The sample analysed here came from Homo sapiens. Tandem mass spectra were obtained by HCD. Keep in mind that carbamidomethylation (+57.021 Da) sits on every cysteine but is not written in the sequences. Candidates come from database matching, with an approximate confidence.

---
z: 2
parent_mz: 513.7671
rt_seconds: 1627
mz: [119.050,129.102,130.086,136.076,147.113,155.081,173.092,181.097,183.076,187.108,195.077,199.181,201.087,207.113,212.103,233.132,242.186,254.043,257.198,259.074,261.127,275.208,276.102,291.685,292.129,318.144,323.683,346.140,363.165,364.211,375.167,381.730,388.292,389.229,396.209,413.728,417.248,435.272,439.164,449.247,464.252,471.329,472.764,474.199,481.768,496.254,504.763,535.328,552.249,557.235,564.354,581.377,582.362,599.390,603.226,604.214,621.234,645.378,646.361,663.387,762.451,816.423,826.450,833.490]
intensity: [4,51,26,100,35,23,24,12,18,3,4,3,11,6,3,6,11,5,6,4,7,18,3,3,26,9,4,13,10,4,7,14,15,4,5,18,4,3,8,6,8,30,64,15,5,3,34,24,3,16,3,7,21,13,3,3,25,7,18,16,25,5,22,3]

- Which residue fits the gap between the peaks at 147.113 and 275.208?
  Delta = 128.095; match: lysine (K) (residue mass 128.095).

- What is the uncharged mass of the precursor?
  1025.520 Da, where the mass equals 2 times (m/z − 1.00728).

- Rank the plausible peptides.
  1. EAYQM[Oxidation]LKK - 0.99

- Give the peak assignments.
  136.076 is imm Y; 129.102 is y(1)-H2O; 147.113 is y(1); 504.763 is parent-H2O^2+; 471.329 is y(4)-CH4SO; 292.129 is internal YQ; 130.086 is y(1)-NH3; 762.451 is y(6)-CH4SO; 621.234 is b(5)-H2O; 535.328 is y(4); 173.092 is a(2); 826.450 is y(6); 646.361 is y(5)-NH3; 413.728 is y(6)^2+; 275.208 is y(2); 183.076 is b(2)-H2O; 663.387 is y(5); 474.199 is b(4)-H2O; 388.292 is y(3); 381.730 is y(6)-CH4SO^2+; 599.390 is y(5)-CH4SO; 346.140 is b(3)-H2O; 201.087 is b(2); 242.186 is internal LK; 363.165 is internal AYQ; 439.164 is internal YQM[Oxidation]; 261.127 is internal M[Oxidation]L; 257.198 is y(2)-H2O; 449.247 is y(7)^2+; 233.132 is internal M[Oxidation]L-CO; 816.423 is b(7)-CH4SO; 481.768 is parent-CH4SO^2+; 417.248 is y(7)-CH4SO^2+; 323.683 is y(5)-NH3^2+; 276.102 is internal QM[Oxidation]; 552.249 is internal YQM[Oxidation]L; 833.490 is y(7)-CH4SO

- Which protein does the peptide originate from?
  ADP-ribosylation factor-binding protein GGA1 (GGA1, Q9UJY5), residues 134 to 141.

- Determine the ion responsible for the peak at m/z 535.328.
  The m/z 535.328 peak is y(4), meaning the last 4 residues (MLKK), charge 1+.

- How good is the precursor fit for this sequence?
  Calc. m/z 513.7681, error -1.9 ppm.